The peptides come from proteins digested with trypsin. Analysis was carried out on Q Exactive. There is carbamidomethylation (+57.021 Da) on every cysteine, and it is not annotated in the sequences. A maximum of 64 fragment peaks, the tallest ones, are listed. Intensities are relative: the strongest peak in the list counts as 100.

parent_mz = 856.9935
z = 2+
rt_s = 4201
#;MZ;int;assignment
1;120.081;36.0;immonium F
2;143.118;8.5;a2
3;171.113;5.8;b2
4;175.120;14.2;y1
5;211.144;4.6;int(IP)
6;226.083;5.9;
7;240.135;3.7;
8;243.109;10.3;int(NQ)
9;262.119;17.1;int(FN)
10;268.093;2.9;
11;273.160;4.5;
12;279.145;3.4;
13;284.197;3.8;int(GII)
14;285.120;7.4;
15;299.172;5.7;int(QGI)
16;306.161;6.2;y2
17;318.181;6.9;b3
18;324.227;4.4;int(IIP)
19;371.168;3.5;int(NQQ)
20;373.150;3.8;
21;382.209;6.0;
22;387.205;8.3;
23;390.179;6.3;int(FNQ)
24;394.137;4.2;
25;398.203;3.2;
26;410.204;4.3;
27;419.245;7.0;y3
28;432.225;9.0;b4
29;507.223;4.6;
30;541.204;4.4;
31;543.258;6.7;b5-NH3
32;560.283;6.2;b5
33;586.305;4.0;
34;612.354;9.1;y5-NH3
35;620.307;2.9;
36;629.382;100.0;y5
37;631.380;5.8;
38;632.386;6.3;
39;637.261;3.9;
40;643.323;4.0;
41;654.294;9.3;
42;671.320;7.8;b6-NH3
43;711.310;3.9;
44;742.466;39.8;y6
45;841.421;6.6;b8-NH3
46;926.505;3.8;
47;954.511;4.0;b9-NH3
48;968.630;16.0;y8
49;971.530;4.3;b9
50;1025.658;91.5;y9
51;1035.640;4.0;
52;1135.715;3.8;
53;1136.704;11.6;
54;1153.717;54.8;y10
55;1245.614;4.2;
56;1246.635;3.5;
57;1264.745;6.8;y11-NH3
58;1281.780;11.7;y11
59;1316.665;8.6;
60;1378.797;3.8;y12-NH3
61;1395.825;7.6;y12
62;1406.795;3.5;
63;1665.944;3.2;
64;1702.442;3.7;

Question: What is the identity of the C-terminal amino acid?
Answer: R (arginine).

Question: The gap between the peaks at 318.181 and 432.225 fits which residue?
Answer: Gap: 114.044 | Match: asparagine (N) | Residue mass: 114.043

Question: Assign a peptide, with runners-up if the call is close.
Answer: GLFNQQGIIIPIIMR
ID confidence: 99%

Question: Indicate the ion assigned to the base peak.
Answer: The ion at m/z 629.382 is y5, corresponding to the last 5 residues (PIIMR), charge 1+.

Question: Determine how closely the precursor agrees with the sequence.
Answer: Error -4.8 ppm vs. calculated m/z 856.9976.

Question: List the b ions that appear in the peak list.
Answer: b2, b3, b4, b5 and b9.